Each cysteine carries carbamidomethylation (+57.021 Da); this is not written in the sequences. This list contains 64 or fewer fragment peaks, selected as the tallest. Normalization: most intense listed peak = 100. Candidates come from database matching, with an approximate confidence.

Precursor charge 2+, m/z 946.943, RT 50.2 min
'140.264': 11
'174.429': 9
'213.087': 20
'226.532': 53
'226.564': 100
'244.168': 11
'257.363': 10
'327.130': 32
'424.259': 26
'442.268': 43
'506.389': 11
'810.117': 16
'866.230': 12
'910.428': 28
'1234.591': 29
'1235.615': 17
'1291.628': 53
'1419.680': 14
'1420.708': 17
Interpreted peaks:
y(7): 910.428
y(10): 1234.591
y(11): 1291.628
y(12): 1419.680
b(2): 213.087
b(3): 327.130
Candidate: PDNFQGPQVSEVQYER (confidence 0.90)
Mods: none; Elemental formula: C82H121N23O29

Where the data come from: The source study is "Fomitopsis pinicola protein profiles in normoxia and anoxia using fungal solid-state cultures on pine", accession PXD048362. The material is from Fomitopsis pinicola. Proteolysis: trypsin. These spectra were measured on Orbitrap Exploris 480.